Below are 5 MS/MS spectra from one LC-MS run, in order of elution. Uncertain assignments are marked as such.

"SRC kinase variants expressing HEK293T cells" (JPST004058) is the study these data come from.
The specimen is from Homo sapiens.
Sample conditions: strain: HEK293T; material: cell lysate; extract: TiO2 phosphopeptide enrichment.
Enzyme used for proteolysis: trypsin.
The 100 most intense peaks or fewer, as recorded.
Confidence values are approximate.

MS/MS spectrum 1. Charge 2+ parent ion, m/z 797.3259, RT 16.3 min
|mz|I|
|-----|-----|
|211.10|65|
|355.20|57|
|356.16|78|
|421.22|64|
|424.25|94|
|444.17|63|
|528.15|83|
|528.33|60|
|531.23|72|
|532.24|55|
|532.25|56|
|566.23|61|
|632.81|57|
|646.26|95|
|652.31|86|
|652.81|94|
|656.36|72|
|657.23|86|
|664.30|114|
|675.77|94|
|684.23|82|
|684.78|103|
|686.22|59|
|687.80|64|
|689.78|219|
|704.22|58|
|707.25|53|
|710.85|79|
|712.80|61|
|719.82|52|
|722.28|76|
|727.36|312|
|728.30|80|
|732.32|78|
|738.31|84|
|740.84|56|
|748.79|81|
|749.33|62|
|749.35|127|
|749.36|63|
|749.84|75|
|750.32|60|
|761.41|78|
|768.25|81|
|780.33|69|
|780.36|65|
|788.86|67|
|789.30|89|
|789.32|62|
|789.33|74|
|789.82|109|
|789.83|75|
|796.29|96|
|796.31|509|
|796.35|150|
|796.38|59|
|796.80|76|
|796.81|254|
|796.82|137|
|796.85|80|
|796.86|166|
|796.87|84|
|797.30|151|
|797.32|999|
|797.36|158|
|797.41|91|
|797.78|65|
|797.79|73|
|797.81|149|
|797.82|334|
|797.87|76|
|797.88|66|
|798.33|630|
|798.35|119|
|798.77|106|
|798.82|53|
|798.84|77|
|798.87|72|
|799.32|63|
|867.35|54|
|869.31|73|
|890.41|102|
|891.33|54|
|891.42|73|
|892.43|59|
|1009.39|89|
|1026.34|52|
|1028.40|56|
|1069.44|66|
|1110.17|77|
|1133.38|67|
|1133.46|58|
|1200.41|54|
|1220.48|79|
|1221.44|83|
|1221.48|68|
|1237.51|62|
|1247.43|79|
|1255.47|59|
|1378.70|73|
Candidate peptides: {"SQSASY(ph)YPVC(cam)HSK": "98%"}
PTMs: phosphorylation on Y6 and carbamidomethylation on C10
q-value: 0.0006
Organism: Homo sapiens
Marked peaks: 531.23 = y4, 727.36 = y6, 890.41 = y7, 1133.46 = y8, 1220.48 = y9, 646.26 = y10²⁺, 689.78 = y11²⁺, 704.22 = b6, 356.16 = b4-H2O, 444.17 = b5-NH3, 686.22 = b6-H2O, 797.32 = precursor²⁺, 891.42 = y7 13C, 892.43 = y7 13C2, 1221.48 = y9 13C

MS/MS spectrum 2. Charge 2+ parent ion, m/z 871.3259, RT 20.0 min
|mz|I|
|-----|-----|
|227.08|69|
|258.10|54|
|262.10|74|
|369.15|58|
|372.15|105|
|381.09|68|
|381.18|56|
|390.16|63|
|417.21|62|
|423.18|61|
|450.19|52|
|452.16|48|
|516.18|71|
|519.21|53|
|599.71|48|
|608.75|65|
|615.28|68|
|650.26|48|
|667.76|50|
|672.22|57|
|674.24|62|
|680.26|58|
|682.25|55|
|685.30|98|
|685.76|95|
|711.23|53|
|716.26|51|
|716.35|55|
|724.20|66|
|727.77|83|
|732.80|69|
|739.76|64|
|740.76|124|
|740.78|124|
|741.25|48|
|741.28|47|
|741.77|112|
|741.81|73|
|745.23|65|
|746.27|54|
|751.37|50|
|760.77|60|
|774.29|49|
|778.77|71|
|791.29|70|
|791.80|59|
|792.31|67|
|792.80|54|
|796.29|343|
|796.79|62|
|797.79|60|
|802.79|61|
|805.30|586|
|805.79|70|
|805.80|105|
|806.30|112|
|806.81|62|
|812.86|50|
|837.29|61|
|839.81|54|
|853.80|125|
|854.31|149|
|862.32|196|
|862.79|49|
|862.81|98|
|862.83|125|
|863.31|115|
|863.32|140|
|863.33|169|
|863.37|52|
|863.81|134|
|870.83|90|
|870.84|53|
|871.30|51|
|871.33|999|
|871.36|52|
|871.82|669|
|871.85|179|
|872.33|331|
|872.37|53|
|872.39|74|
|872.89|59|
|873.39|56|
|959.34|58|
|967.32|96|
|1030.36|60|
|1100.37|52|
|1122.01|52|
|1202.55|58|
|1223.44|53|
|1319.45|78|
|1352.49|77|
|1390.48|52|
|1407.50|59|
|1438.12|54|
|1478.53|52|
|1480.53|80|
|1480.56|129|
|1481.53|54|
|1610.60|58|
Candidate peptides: {"TYASGYAHY(ph)EEQEN": "60%", "TYASGY(ph)AHYEEQEN": "30%"}
These differ only in where the modification sits.
Organism: Homo sapiens
Marked peaks (best match): 262.10 = y2, 390.16 = y3, 519.21 = y4, 1319.45 = y10, 423.18 = b4, 1223.44 = b10, 1352.49 = b11, 1480.53 = b12, 740.78 = b12²⁺, 805.30 = b13²⁺, 372.15 = y3-H2O, 796.29 = b13-H2O²⁺, 862.32 = precursor-H2O²⁺, 862.81 = precursor-NH3²⁺, 871.33 = precursor²⁺, 741.28 = b12²⁺ 13C, 796.79 = b13-H2O²⁺ 13C, 805.80 = b13²⁺ 13C, 806.30 = b13²⁺ 13C2, 806.81 = b13²⁺ 13C3, 863.31 = precursor-NH3²⁺ 13C, 871.82 = precursor²⁺ 13C, 872.33 = precursor²⁺ 13C2, 1481.53 = b12 13C

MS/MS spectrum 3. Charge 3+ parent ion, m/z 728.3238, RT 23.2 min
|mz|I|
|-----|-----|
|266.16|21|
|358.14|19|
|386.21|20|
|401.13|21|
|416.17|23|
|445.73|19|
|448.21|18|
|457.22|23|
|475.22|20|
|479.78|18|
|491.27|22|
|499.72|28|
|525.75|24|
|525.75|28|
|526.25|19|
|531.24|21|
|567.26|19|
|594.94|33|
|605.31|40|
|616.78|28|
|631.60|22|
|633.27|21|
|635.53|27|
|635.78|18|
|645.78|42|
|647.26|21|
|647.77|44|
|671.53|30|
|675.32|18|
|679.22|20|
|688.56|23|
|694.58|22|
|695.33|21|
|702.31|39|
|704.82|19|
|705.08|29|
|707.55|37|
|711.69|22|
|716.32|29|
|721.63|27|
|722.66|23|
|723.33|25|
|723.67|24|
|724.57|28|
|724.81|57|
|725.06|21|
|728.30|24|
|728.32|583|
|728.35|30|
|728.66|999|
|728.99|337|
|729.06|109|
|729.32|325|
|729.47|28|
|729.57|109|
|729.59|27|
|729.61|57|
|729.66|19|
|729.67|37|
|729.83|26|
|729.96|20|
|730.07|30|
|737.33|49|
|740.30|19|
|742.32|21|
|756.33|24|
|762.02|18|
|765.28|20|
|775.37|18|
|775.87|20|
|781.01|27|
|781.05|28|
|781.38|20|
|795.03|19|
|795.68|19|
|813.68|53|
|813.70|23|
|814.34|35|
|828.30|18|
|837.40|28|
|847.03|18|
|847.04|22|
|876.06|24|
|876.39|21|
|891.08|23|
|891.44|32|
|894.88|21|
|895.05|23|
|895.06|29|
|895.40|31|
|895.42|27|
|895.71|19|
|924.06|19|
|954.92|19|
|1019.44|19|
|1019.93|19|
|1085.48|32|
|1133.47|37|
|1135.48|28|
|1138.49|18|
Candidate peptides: {"HKEPGSGSGGGVY(ph)WVDSQQK": "99%"}
PTMs: phosphorylation on Y13
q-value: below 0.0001
Organism: Homo sapiens
Marked peaks: 445.73 = y7²⁺, 1133.47 = y8, 616.78 = y9²⁺, 702.31 = y12²⁺, 894.88 = y17²⁺, 266.16 = b2, 837.40 = b9, 525.75 = b12²⁺, 647.26 = b13²⁺, 740.30 = b14²⁺, 954.92 = b18²⁺, 386.21 = y3-NH3, 475.22 = b4-NH3, 675.32 = b7-H2O, 722.66 = precursor-NH3³⁺, 728.32 = precursor³⁺, 526.25 = b12²⁺ 13C, 728.66 = precursor³⁺ 13C, 728.99 = precursor³⁺ 13C2, 729.32 = precursor³⁺ 13C3

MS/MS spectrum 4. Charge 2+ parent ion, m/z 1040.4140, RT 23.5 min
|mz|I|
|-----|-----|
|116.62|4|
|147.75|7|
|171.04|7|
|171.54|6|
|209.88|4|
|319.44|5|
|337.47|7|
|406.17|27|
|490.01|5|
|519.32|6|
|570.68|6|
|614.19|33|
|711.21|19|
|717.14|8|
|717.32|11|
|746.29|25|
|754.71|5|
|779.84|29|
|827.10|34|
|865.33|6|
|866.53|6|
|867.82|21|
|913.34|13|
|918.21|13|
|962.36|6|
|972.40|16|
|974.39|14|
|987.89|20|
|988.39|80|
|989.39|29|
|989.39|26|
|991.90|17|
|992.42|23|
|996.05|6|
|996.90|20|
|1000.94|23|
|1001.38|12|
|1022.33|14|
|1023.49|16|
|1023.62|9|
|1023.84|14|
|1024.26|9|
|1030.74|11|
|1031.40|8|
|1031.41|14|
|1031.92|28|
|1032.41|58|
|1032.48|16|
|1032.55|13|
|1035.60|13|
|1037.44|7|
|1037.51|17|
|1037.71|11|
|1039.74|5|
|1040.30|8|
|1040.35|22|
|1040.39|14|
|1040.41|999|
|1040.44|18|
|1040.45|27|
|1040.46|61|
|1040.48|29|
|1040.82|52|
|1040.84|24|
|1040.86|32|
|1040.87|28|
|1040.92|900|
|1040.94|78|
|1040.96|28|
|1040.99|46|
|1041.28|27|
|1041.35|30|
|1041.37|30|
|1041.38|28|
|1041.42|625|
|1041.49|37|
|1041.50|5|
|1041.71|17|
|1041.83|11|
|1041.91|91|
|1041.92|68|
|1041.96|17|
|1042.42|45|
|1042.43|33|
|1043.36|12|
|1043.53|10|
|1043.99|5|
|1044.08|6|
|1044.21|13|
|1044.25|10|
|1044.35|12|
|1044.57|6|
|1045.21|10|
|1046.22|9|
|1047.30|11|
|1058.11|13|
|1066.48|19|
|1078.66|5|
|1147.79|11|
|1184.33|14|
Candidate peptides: {"EESRDEESPY(ph)ATSLYHS": "55%", "EESRDEES(ph)PYATSLYHS": "15%", "EESRDEESPYATS(ph)LYHS": "10%", "EESRDEESPYAT(ph)SLYHS": "5%"}
These differ only in where the modification sits.
Organism: Homo sapiens
Marked peaks (best match): 406.17 = y3, 746.29 = b6, 962.36 = b8, 987.89 = b16²⁺, 1031.41 = precursor-H2O²⁺, 1031.92 = precursor-NH3²⁺, 1040.41 = precursor²⁺

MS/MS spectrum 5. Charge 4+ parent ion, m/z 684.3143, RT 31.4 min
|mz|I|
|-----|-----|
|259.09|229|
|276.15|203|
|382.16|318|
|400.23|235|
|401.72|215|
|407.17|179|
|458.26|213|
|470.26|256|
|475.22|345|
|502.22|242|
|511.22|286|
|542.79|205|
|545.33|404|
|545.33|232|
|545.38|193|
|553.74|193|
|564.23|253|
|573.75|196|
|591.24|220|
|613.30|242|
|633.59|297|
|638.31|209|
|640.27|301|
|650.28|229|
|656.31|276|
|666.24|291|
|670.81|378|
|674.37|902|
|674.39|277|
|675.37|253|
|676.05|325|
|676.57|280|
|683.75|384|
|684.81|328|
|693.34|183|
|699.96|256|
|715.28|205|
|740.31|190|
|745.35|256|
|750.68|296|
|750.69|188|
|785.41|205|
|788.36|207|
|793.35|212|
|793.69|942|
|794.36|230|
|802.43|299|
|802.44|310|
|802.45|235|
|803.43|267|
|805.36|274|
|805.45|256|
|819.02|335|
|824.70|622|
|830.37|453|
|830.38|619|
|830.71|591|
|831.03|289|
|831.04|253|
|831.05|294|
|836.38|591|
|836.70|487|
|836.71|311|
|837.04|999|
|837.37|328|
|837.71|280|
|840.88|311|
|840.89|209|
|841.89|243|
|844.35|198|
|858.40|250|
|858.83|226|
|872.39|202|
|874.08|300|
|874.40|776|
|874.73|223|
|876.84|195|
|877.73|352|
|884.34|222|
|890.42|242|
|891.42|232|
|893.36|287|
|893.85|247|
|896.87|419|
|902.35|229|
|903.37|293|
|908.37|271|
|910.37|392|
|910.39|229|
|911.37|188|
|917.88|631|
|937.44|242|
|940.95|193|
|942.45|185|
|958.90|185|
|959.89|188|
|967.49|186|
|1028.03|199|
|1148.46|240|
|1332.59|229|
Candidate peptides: {"NLEEGHSSTVAAHY(ph)NELQEVGLEK": "99%"}
PTMs: phosphorylation on Y14
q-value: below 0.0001
Organism: Homo sapiens
Marked peaks: 276.15 = y2, 545.33 = y5, 674.37 = y6, 802.43 = y7, 401.72 = y7²⁺, 458.26 = y8²⁺, 805.36 = y13²⁺, 840.88 = y14²⁺, 890.42 = y15²⁺, 940.95 = y16²⁺, 793.35 = y21³⁺, 836.38 = y22³⁺, 874.08 = y23³⁺, 564.23 = b15³⁺, 910.37 = b16²⁺, 785.41 = y7-NH3, 675.37 = y6 13C, 803.43 = y7 13C, 836.71 = y22³⁺ 13C